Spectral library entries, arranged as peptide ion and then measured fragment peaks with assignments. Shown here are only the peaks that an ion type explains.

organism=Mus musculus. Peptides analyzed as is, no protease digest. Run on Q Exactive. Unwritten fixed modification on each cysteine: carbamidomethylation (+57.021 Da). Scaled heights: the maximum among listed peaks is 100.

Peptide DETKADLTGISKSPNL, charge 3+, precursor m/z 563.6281
mz 102.055 abund 16 <imm. E>
mz 132.102 abund 24 <y1>
mz 217.082 abund 30 <a2>
mz 245.076 abund 25 <b2>
mz 246.144 abund 8 <y2>
mz 326.171 abund 8 <y3-NH3>
mz 343.198 abund 55 <y3>
mz 386.241 abund 8 <int(GISK)>
mz 430.229 abund 28 <y4>
mz 558.326 abund 17 <y5>
mz 627.345 abund 8 <y6-H2O>
mz 628.334 abund 12 <y6-NH3>
mz 645.357 abund 100 <y6>
mz 660.279 abund 27 <b6>
mz 745.367 abund 9 <a7>
mz 758.443 abund 9 <y7>
mz 773.366 abund 23 <b7>
mz 815.460 abund 20 <y8>
mz 856.398 abund 12 <b8-H2O>
mz 913.422 abund 25 <b9-H2O>
mz 931.433 abund 32 <b9>
mz 1328.672 abund 8 <b13-H2O>
mz 1346.676 abund 13 <b13>
Posterior probability: 99%